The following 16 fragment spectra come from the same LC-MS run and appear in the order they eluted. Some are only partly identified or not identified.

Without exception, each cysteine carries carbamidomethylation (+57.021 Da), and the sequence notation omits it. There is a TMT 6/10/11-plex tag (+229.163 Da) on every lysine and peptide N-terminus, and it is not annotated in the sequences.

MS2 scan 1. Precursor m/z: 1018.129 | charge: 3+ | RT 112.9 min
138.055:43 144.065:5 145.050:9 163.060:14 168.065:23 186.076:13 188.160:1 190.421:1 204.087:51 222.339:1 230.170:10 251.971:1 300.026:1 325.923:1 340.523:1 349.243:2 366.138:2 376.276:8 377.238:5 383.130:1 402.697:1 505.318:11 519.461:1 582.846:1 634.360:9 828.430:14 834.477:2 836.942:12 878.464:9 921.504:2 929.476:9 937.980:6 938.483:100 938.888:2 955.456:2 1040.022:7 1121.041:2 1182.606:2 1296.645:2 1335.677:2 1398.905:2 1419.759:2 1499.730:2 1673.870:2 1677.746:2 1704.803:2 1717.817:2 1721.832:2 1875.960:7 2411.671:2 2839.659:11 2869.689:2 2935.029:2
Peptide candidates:
* FN(HexNAc2Hex6)SSSSSLEEK with an M+1 precursor 90%
Annotated peaks: 938.483 is Y1^2+; 204.087 is HexNAc; 138.055 is HexNAc fragment; 168.065 is HexNAc-2H2O; 186.076 is HexNAc-H2O; 836.942 is Y0^2+; 505.318 is y2; 230.170 is intact tag; 634.360 is y3; 376.276 is y1; 1875.960 is Y1; 1040.022 is Y2^2+; 144.065 is HexNAc fragment; 377.238 is b1; 921.504 is y6; 1296.645 is y10; 366.138 is HexHexNAc; 1182.606 is y9; 1121.041 is Y3^2+; 349.243 is a1; 834.477 is y5

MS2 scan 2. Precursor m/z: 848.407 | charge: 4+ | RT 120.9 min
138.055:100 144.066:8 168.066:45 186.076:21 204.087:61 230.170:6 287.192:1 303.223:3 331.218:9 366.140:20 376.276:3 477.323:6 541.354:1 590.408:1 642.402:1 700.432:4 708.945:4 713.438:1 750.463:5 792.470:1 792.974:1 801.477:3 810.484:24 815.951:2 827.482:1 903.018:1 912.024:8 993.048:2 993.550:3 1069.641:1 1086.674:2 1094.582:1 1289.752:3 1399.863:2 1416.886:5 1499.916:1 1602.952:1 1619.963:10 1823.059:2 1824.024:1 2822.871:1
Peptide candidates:
* TPLTANITK, glycosylated (about 1972 Da of glycan, composition uncertain), taking the precursor as the M+2 isotope peak 90%
Annotated peaks: 138.055 is HexNAc fragment; 204.087 is HexNAc; 168.066 is HexNAc-2H2O; 810.484 is Y1^2+; 186.076 is HexNAc-H2O; 366.140 is HexHexNAc; 1619.963 is Y1; 331.218 is b1; 912.024 is Y2^2+; 144.066 is HexNAc fragment; 230.170 is intact tag; 477.323 is y2; 1416.886 is Y0; 708.945 is Y0^2+; 376.276 is y1; 303.223 is a1; 993.550 is Y3^2+ isotope; 1086.674 is y8; 993.048 is Y3^2+; 287.192 is y3-NH3^2+; 642.402 is b4; 541.354 is b3; 590.408 is y3; 827.482 is b6; 1069.641 is y8-NH3; 713.438 is b5

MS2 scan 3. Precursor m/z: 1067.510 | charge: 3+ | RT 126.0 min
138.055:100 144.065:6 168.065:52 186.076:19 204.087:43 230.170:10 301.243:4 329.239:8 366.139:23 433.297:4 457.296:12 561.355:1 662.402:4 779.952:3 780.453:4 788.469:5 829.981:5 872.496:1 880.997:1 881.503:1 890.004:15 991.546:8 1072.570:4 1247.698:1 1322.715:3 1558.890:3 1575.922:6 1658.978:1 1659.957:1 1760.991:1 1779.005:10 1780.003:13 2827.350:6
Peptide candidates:
* VQPFN(HexNAc4Hex5)VTQGK with an M+2 precursor 90%
Annotated peaks: 138.055 is HexNAc fragment; 168.065 is HexNAc-2H2O; 204.087 is HexNAc; 366.139 is HexHexNAc; 186.076 is HexNAc-H2O; 890.004 is Y1^2+; 1780.003 is Y1 isotope; 457.296 is b2; 230.170 is intact tag; 1779.005 is Y1; 991.546 is Y2^2+; 329.239 is b1; 144.065 is HexNAc fragment; 1575.922 is Y0; 788.469 is Y0^2+; 662.402 is y4; 1072.570 is Y3^2+; 433.297 is y2; 301.243 is a1; 561.355 is y3; 1247.698 is y9

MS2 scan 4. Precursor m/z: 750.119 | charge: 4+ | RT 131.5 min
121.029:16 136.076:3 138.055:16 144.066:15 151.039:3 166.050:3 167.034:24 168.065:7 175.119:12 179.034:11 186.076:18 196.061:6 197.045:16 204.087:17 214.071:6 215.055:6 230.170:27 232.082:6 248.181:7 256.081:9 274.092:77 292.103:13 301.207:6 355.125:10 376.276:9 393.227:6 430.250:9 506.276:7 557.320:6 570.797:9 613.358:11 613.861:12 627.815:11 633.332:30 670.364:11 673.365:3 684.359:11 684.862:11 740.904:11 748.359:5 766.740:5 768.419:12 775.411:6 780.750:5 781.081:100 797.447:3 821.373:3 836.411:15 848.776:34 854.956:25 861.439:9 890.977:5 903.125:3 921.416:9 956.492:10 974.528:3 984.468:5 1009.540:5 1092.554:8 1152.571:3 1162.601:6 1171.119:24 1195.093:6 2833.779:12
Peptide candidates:
* AEAGARPEENLILDAQATSR with O-linked sugar of composition HexNAc1Hex1NeuAc1 (+656.228 Da) (unlocalised) 90%
Annotated peaks: 781.081 is Y0^3+; 274.092 is NeuAc-H2O; 848.776 is Y1^3+; 633.332 is y6; 230.170 is intact tag; 854.956 is b14^2+; 1171.119 is Y0^2+; 186.076 is HexNAc-H2O; 204.087 is HexNAc; 138.055 is HexNAc fragment; 144.066 is HexNAc fragment; 292.103 is NeuAc; 768.419 is b6-NH3; 175.119 is y1; 684.862 is b11^2+ isotope; 684.359 is b11^2+; 740.904 is b12^2+; 627.815 is b10^2+; 956.492 is y18^2+; 861.439 is y8; 570.797 is b9^2+; 430.250 is b2; 506.276 is b8^2+; 168.065 is HexNAc-2H2O; 393.227 is b6^2+; 301.207 is b1; 748.359 is y7; 797.447 is b13^2+; 974.528 is y9

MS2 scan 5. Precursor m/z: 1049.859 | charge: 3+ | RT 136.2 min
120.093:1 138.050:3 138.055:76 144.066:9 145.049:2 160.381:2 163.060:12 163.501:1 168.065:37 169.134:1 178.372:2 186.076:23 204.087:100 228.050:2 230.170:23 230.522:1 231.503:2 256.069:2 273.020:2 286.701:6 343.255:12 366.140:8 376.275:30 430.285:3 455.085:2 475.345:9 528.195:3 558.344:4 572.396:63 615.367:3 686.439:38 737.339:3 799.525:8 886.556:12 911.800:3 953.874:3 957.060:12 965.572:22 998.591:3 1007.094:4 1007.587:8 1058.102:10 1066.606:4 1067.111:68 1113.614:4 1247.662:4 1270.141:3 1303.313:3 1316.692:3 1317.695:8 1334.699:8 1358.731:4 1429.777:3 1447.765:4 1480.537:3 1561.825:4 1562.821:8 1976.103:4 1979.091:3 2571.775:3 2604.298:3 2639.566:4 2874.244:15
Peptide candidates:
* LSQGN(HexNAc2Hex5)TTLSINPVK with an M+1 precursor 90%
Annotated peaks: 204.087 is HexNAc; 138.055 is HexNAc fragment; 1067.111 is Y1^2+; 572.396 is y3; 686.439 is y4; 168.065 is HexNAc-2H2O; 376.275 is y1; 230.170 is intact tag; 186.076 is HexNAc-H2O; 965.572 is Y0^2+; 886.556 is y6; 343.255 is b1; 475.345 is y2; 144.066 is HexNAc fragment; 366.140 is HexHexNAc; 799.525 is y5; 286.701 is y3^2+; 1113.614 is b9-H2O; 558.344 is b3; 1358.731 is b11; 615.367 is b4; 430.285 is b2; 528.195 is Hex2HexNAc

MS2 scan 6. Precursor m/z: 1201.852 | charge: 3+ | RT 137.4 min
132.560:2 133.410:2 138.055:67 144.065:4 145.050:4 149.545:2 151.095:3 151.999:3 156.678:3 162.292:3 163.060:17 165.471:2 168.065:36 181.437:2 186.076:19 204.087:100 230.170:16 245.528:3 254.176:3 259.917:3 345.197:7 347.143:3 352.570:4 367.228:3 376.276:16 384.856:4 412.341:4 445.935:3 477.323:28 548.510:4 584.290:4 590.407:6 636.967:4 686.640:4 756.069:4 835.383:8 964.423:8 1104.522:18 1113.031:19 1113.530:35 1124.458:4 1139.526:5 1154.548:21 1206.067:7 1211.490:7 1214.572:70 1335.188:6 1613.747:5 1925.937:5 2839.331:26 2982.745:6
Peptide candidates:
* DTCTQECSYFN(HexNAc2Hex6)ITK 90%
Annotated peaks: 204.087 is HexNAc; 1214.572 is Y1^2+; 138.055 is HexNAc fragment; 168.065 is HexNAc-2H2O; 1113.530 is Y0^2+ isotope; 477.323 is y2; 186.076 is HexNAc-H2O; 1113.031 is Y0^2+; 230.170 is intact tag; 376.276 is y1; 835.383 is b5; 964.423 is b6; 1211.490 is b8; 345.197 is b1; 590.407 is y3; 1124.458 is b7; 144.065 is HexNAc fragment

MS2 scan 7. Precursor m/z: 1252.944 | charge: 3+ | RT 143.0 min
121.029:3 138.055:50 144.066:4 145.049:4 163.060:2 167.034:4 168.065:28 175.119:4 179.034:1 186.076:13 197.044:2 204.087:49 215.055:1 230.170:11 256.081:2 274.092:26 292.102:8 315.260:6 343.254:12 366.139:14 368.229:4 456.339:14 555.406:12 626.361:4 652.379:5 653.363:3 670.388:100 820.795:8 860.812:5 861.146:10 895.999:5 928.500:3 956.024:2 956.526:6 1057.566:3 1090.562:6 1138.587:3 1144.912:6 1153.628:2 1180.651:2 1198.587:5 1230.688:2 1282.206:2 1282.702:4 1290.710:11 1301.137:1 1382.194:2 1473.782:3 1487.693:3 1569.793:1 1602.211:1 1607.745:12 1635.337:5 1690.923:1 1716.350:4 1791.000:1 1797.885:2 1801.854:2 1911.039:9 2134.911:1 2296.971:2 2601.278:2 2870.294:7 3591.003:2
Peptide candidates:
* IIVPLNNRENISDPTSPLR plus an N-glycan near 1378 Da; its composition is open, taking the precursor as the M+1 isotope peak 90%
Annotated peaks: 670.388 is y6; 138.055 is HexNAc fragment; 204.087 is HexNAc; 168.065 is HexNAc-2H2O; 456.339 is b2; 366.139 is HexHexNAc; 186.076 is HexNAc-H2O; 555.406 is b3; 343.254 is b1; 1290.710 is Y1^2+; 230.170 is intact tag; 861.146 is Y1^3+ isotope; 1090.562 is Y5^3+; 315.260 is a1; 860.812 is Y1^3+; 1635.337 is Y5^2+; 652.379 is y6-H2O; 175.119 is y1; 368.229 is y3-NH3; 144.066 is HexNAc fragment; 928.500 is Y2^3+; 653.363 is y6-NH3; 1690.923 is b13-NH3

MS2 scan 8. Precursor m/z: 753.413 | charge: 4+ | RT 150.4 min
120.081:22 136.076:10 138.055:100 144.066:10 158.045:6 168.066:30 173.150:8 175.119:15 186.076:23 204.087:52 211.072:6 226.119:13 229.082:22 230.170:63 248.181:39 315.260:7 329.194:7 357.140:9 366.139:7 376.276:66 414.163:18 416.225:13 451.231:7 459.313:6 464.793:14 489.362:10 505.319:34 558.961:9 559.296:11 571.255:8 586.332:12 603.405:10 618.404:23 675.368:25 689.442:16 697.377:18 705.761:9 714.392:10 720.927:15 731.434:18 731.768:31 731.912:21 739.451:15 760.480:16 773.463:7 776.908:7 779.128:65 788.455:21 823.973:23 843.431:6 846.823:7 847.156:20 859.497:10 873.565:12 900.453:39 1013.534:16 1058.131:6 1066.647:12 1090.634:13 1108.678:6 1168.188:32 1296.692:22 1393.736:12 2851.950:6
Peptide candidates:
* NSTKQEILAALEK, glycosylated (about 876 Da of glycan, composition uncertain), taking the precursor as the M+2 isotope peak 90%
Annotated peaks: 138.055 is HexNAc fragment; 376.276 is y1; 779.128 is Y1^3+; 230.170 is intact tag; 204.087 is HexNAc; 505.319 is y2; 1168.188 is Y1^2+; 168.066 is HexNAc-2H2O; 618.404 is y3; 186.076 is HexNAc-H2O; 847.156 is Y2^3+ isotope; 760.480 is y5; 689.442 is y4; 1066.647 is Y0^2+; 873.565 is y6; 144.066 is HexNAc fragment; 846.823 is Y2^3+; 366.139 is HexHexNAc; 459.313 is internal TK

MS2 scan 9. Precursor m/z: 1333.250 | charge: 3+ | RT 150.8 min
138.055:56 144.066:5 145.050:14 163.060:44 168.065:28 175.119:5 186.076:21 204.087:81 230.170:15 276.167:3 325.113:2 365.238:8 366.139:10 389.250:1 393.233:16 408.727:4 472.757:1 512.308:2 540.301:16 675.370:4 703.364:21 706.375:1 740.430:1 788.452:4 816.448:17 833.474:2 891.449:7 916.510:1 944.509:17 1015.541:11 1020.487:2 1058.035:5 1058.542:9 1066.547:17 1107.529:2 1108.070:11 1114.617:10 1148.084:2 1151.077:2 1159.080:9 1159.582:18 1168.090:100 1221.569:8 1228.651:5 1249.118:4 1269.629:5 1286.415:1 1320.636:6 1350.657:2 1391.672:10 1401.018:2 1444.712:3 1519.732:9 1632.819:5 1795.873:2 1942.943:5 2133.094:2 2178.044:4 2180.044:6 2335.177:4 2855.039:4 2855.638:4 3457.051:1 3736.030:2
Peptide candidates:
* YFYLQAVNSEGQN(HexNAc2Hex9)LTR with an M+1 precursor 90%
Annotated peaks: 1168.090 is Y1^2+; 204.087 is HexNAc; 138.055 is HexNAc fragment; 168.065 is HexNAc-2H2O; 703.364 is b3; 186.076 is HexNAc-H2O; 944.509 is b5; 1066.547 is Y0^2+; 816.448 is b4; 540.301 is b2; 393.233 is b1; 230.170 is intact tag; 1015.541 is b6; 1114.617 is b7; 366.139 is HexHexNAc; 365.238 is a1; 144.066 is HexNAc fragment; 175.119 is y1; 1269.629 is Y2^2+; 1228.651 is b8; 2335.177 is Y1; 675.370 is a3; 788.452 is a4; 276.167 is y2; 1350.657 is Y3^2+; 512.308 is a2; 916.510 is a5; 389.250 is y3; 706.375 is y13-H2O^2+

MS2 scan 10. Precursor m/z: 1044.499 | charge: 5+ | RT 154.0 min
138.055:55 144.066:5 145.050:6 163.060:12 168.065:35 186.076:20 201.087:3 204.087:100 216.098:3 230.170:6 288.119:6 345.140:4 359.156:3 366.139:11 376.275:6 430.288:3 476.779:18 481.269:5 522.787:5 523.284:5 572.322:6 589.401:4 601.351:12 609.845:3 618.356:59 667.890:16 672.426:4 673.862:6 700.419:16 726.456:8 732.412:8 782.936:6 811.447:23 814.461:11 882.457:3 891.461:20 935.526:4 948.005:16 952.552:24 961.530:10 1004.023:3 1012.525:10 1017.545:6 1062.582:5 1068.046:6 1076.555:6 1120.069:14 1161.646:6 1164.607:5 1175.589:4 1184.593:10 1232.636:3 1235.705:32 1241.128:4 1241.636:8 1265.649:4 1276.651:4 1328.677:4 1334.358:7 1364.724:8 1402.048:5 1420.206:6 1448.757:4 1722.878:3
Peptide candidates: none found

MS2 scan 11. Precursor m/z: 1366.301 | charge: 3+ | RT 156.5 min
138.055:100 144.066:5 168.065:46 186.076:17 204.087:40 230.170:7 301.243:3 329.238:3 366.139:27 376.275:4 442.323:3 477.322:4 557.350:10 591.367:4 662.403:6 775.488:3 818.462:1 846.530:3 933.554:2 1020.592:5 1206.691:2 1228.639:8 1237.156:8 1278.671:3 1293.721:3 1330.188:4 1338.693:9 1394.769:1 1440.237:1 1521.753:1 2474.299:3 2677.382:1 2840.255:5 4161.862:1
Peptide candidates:
* VIDFN(HexNAc4Hex5)CTTSSVSSALANTK with an M+1 precursor 90%
Annotated peaks: 138.055 is HexNAc fragment; 168.065 is HexNAc-2H2O; 204.087 is HexNAc; 366.139 is HexHexNAc; 186.076 is HexNAc-H2O; 557.350 is b3; 1338.693 is Y1^2+; 1237.156 is Y0^2+; 230.170 is intact tag; 662.403 is y4; 1020.592 is y8; 144.066 is HexNAc fragment; 591.367 is y3; 477.322 is y2; 376.275 is y1; 301.243 is a1; 442.323 is b2; 775.488 is y5; 1293.721 is y11; 329.238 is b1; 846.530 is y6; 1206.691 is y10; 933.554 is y7; 818.462 is b5; 1394.769 is y12; 1440.237 is Y2^2+

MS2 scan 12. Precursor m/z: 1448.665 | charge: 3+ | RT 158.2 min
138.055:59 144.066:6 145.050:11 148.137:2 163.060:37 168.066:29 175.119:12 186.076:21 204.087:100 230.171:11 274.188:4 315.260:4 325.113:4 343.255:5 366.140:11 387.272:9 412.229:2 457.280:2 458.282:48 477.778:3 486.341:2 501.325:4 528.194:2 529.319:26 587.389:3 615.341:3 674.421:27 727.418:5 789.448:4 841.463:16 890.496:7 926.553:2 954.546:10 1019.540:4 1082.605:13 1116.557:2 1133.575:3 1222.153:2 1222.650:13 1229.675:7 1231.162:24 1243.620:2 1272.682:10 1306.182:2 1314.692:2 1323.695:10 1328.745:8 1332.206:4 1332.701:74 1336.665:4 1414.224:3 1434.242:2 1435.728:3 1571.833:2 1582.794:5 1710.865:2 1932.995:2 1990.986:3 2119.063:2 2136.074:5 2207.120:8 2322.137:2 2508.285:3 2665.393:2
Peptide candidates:
* LDAPTNLQFVNETDSTVLVR plus an N-glycan near 1882 Da; its composition is open, taking the precursor as the M+1 isotope peak 90%
Annotated peaks: 204.087 is HexNAc; 1332.701 is Y1^2+; 138.055 is HexNAc fragment; 458.282 is b2; 168.066 is HexNAc-2H2O; 674.421 is y6; 529.319 is b3; 1231.162 is Y0^2+; 186.076 is HexNAc-H2O; 841.463 is b6; 1082.605 is b8; 175.119 is y1; 230.171 is intact tag; 366.140 is HexHexNAc; 954.546 is b7; 387.272 is y3; 1328.745 is b10; 890.496 is y8; 1229.675 is b9; 144.066 is HexNAc fragment; 343.255 is b1; 727.418 is b5; 315.260 is a1; 274.188 is y2; 789.448 is y7; 501.325 is a3; 1019.540 is y9; 587.389 is y5; 1133.575 is y10; 528.194 is Hex2HexNAc; 2119.063 is y19; 1932.995 is y17; 486.341 is y4; 1434.242 is Y2^2+; 926.553 is a7; 1116.557 is y10-NH3; 1571.833 is b12

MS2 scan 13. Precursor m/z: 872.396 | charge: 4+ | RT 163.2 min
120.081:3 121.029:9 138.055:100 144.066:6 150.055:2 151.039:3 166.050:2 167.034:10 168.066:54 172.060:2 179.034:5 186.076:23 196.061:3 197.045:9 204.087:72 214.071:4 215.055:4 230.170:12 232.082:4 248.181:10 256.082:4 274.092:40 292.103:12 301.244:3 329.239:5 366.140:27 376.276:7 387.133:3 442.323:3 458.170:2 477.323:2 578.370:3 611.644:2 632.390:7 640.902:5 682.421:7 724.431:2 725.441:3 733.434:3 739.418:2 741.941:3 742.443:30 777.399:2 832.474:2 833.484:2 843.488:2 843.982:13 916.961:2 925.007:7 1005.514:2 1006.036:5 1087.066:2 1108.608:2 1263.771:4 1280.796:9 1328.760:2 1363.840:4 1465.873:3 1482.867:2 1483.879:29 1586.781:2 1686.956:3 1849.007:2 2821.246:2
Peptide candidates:
* VLN(HexNAc4Hex5NeuAc2)FTTK with an M+1 precursor 90%
Annotated peaks: 138.055 is HexNAc fragment; 204.087 is HexNAc; 168.066 is HexNAc-2H2O; 274.092 is NeuAc-H2O; 742.443 is Y1^2+; 1483.879 is Y1; 366.140 is HexHexNAc; 186.076 is HexNAc-H2O; 843.982 is Y2^2+; 292.103 is NeuAc; 230.170 is intact tag; 1280.796 is Y0; 925.007 is Y3^2+; 376.276 is y1; 144.066 is HexNAc fragment; 1006.036 is Y4^2+; 329.239 is b1; 640.902 is Y0^2+; 442.323 is b2; 578.370 is y3; 725.441 is y4; 1686.956 is Y2; 301.244 is a1; 120.081 is immonium F; 477.323 is y2; 1849.007 is Y3; 1087.066 is Y5^2+

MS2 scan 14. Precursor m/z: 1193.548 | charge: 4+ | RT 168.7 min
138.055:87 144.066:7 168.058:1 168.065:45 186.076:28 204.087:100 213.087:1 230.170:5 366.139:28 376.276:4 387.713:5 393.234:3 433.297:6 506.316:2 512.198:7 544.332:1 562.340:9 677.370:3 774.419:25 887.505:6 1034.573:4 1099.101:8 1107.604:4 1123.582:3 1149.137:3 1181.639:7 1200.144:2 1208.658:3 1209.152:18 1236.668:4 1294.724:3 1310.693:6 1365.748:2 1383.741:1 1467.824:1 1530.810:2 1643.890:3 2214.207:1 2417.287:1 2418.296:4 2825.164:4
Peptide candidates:
* YLGNATAIFFLPDEGK with an N-glycan of about 2556 Da, composition not settled, taking the precursor as the M+1 isotope peak 90%
Annotated peaks: 204.087 is HexNAc; 138.055 is HexNAc fragment; 168.065 is HexNAc-2H2O; 186.076 is HexNAc-H2O; 366.139 is HexHexNAc; 774.419 is y5; 1209.152 is Y1^2+; 562.340 is y3; 144.066 is HexNAc fragment; 1181.639 is y8; 1310.693 is b10-NH3; 433.297 is y2; 887.505 is y6; 230.170 is intact tag; 387.713 is y5^2+; 376.276 is y1; 1034.573 is y7; 1107.604 is Y0^2+; 393.234 is b1; 1294.724 is y9; 506.316 is b2; 1365.748 is y10; 544.332 is y3-H2O; 2214.207 is Y0; 2417.287 is Y1; 213.087 is internal PD

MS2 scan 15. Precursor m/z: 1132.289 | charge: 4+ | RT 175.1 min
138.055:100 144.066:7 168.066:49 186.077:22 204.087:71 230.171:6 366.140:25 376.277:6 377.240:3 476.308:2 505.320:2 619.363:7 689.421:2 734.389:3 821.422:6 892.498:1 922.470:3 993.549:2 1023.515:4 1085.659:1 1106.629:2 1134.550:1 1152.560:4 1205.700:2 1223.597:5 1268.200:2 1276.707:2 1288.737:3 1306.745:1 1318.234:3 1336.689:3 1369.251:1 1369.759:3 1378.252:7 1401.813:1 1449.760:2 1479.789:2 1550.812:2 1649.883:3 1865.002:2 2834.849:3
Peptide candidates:
* FVNVTIVTILAETTSDNEK, glycosylated (about 1972 Da of glycan, composition uncertain), taking the precursor as the M+2 isotope peak 90%
Annotated peaks: 138.055 is HexNAc fragment; 204.087 is HexNAc; 168.066 is HexNAc-2H2O; 366.140 is HexHexNAc; 186.077 is HexNAc-H2O; 619.363 is y3; 144.066 is HexNAc fragment; 1378.252 is Y1^2+; 821.422 is y5; 230.171 is intact tag; 376.277 is y1; 1223.597 is y9; 1023.515 is y7; 1152.560 is y8; 922.470 is y6; 734.389 is y4; 1336.689 is y10; 1649.883 is y13; 377.240 is b1; 1550.812 is y12; 1479.789 is Y2^2+; 476.308 is b2; 1276.707 is Y0^2+; 689.421 is b4; 505.320 is y2; 1449.760 is y11; 1134.550 is y8-H2O; 1085.659 is b8-H2O

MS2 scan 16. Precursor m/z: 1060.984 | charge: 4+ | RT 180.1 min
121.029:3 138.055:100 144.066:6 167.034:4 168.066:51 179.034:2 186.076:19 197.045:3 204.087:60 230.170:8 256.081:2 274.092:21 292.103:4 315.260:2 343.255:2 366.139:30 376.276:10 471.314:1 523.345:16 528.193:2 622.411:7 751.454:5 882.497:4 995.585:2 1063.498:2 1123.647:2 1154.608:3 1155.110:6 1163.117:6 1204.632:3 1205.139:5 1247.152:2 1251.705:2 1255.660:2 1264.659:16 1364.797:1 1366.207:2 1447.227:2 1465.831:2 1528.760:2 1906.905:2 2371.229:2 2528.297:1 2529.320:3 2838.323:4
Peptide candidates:
* LGACN(HexNAc4Hex5NeuAc1)DTLQQLMEVFK with an M+2 precursor 90%
Annotated peaks: 138.055 is HexNAc fragment; 204.087 is HexNAc; 168.066 is HexNAc-2H2O; 366.139 is HexHexNAc; 274.092 is NeuAc-H2O; 186.076 is HexNAc-H2O; 1264.659 is Y1^2+; 523.345 is y2; 376.276 is y1; 230.170 is intact tag; 622.411 is y3; 144.066 is HexNAc fragment; 1163.117 is Y0^2+; 751.454 is y4; 292.103 is NeuAc; 882.497 is y5; 2529.320 is Y1 isotope; 1366.207 is Y2^2+; 1465.831 is y10; 343.255 is b1; 995.585 is y6; 1447.227 is Y3^2+; 528.193 is Hex2HexNAc; 1251.705 is y8; 315.260 is a1; 1123.647 is y7; 2528.297 is Y1; 471.314 is b3; 1364.797 is y9

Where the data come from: The sample is from Homo sapiens. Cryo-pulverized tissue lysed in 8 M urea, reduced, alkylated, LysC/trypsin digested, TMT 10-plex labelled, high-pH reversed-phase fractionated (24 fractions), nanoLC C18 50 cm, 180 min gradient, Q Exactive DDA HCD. Sample conditions: material: lung tissue; clinical group: never-smoker lung adenocarcinoma without EGFR or ALK alteration; extract: tryptic peptides, high-pH reversed-phase fraction, global proteome; fraction: 8. The enzyme used for digestion was trypsin. Fragment spectra were generated by HCD and measured on Q Exactive.